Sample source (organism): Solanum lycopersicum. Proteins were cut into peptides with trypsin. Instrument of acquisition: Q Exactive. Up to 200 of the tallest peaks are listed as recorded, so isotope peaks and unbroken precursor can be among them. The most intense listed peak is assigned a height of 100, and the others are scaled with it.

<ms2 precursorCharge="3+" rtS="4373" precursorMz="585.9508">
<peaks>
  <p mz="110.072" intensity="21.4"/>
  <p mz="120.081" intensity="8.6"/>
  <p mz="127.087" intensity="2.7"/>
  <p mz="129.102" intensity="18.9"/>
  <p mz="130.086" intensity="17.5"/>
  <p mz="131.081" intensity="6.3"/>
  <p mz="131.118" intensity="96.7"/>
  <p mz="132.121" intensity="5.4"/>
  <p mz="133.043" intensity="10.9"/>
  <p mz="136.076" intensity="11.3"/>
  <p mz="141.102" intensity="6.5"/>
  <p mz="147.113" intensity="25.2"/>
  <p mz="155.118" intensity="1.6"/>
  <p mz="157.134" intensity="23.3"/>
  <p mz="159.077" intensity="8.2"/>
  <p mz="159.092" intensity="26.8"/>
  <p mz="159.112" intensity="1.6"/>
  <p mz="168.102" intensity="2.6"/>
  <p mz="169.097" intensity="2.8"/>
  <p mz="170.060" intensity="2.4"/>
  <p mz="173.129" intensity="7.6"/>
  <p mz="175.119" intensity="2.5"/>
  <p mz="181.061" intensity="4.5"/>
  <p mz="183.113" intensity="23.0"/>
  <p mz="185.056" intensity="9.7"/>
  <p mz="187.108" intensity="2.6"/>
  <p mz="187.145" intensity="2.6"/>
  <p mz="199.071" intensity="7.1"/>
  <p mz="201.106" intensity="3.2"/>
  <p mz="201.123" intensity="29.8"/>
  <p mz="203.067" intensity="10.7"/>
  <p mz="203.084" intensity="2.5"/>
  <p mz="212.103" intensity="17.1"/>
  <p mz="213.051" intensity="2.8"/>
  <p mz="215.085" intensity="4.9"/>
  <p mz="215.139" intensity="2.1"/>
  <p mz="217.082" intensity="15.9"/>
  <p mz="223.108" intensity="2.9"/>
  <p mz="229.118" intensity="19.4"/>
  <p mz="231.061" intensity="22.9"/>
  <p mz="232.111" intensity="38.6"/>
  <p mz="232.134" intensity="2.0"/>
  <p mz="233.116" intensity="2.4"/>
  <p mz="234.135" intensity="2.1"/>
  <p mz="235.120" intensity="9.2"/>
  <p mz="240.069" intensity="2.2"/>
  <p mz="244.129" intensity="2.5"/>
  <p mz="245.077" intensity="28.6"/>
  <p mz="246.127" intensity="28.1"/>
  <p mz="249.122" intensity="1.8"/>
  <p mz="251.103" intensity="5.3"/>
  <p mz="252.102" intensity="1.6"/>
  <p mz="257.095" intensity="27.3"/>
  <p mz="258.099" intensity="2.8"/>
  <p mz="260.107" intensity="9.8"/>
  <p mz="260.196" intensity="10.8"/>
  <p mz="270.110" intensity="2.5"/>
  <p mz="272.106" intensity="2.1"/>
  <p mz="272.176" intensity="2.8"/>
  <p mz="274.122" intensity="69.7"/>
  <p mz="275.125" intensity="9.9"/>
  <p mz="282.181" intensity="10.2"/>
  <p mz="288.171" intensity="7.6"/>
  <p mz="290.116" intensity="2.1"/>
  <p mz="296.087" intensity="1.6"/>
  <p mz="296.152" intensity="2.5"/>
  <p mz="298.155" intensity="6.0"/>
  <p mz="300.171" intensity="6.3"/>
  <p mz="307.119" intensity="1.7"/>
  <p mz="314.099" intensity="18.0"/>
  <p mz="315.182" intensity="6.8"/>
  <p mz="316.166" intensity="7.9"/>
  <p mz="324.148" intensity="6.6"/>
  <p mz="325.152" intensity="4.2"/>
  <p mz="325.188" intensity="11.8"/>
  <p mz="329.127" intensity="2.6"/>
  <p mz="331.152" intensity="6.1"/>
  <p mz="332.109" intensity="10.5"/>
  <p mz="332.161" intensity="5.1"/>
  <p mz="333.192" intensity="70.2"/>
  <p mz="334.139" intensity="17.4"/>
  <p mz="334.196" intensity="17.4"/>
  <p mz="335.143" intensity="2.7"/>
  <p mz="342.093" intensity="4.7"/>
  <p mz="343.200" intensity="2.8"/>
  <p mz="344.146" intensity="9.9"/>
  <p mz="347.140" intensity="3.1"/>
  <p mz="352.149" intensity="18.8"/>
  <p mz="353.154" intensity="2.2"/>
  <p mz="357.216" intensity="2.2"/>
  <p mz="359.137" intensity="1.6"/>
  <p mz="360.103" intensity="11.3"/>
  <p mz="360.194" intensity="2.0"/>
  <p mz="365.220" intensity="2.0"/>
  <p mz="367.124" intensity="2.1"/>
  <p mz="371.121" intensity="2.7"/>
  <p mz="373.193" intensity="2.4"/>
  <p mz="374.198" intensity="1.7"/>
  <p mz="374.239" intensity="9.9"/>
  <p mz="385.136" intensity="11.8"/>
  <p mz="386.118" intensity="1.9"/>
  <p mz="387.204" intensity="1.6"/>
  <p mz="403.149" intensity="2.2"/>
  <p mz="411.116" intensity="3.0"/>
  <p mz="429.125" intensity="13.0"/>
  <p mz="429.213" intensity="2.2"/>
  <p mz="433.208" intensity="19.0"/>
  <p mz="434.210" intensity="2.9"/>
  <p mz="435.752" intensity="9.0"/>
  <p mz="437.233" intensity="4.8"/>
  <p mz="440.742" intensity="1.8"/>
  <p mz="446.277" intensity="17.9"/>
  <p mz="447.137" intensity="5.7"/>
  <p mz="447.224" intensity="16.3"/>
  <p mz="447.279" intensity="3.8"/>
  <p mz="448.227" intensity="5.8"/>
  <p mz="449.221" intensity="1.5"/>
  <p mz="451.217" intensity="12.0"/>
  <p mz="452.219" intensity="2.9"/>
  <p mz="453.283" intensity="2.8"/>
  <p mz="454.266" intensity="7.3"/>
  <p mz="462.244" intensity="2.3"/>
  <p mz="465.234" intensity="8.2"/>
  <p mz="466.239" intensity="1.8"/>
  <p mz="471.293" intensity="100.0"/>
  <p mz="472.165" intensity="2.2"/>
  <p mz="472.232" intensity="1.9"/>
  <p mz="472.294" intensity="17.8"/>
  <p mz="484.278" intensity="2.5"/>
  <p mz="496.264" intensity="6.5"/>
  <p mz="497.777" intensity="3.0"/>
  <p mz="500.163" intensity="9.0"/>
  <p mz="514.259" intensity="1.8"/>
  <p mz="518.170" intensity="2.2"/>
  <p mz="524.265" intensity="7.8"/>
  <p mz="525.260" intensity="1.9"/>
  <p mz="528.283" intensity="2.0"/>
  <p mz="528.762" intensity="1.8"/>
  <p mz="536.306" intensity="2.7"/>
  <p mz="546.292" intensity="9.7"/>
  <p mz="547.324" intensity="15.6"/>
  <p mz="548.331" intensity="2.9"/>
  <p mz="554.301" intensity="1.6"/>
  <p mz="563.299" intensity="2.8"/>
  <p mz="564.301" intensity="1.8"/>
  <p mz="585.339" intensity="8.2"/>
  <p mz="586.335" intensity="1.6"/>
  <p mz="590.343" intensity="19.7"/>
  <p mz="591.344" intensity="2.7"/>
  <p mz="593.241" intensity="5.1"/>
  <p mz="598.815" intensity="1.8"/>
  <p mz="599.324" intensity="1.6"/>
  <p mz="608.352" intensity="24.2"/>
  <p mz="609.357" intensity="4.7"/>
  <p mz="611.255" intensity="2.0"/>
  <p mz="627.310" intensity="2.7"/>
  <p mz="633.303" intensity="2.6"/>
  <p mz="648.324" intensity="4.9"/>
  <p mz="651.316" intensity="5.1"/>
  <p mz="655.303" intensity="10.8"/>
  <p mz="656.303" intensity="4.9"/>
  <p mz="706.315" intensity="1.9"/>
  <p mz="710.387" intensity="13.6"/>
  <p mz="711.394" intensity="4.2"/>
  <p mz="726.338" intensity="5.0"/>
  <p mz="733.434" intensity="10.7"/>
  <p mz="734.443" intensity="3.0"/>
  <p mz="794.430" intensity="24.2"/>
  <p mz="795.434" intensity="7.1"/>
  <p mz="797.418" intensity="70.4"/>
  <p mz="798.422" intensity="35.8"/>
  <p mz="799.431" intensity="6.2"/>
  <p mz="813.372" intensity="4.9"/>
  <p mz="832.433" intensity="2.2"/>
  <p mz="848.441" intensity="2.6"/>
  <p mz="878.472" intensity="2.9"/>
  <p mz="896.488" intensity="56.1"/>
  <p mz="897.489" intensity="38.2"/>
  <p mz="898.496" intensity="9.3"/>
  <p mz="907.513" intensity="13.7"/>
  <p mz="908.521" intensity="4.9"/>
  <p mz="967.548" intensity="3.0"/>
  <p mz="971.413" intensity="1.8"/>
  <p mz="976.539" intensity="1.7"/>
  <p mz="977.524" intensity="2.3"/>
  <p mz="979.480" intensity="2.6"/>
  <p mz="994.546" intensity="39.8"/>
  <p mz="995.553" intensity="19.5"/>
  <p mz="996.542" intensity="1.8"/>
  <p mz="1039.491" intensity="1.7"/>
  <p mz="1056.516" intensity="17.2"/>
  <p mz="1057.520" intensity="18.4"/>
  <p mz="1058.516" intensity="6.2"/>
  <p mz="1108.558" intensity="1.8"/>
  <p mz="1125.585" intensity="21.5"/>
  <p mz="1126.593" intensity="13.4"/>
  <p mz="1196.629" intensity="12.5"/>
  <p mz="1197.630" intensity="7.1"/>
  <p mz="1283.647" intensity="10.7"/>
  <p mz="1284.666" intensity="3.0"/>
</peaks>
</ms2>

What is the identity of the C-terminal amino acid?
Lysine (K).

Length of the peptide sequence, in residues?
15 residues long.

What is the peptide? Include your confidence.
IDDESAMSLWHPNLK
Confidence in the match: near certain, 99%

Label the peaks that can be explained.
ion	m/z
imm(H)	110.072
y1-H2O	129.102
y1-NH3	130.086
y1	147.113
imm(W)	159.092
a2	201.123
b2	229.118
y2	260.196
int(SAM-H2O)	272.106
int(SAM)	290.116
int(DES-H2O)	314.099
int(PNL)	325.188
int(DES)	332.109
int(MSL)	332.161
int(DDE-H2O)	342.093
b3	344.146
y3-NH3	357.216
int(DDE)	360.103
y3	374.239
int(SLW)	387.204
int(DESA)	403.149
int(LWH)	437.233
int(DDES)	447.137
y4-H2O	453.283
y7 2+	454.266
int(HPNL)	462.244
y4	471.293
y4 isotope	472.294
y8 2+	497.777
int(SLWH)	524.265
y9 2+	563.299
y10 2+	598.815
y5	608.352
y5 isotope	609.357
y6	794.430
y6 isotope	795.434
y14-NH3 2+	813.372
y7	907.513
y7 isotope	908.521
y8-H2O	976.539
y8-NH3	977.524
y8	994.546
y8 isotope	995.553
y9-NH3	1108.558
y9	1125.585
y9 isotope	1126.593
y10	1196.629
y10 isotope	1197.630
y11	1283.647

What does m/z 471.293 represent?
It is y4 at m/z 471.293: the last 4 residues (PNLK), charge 1+.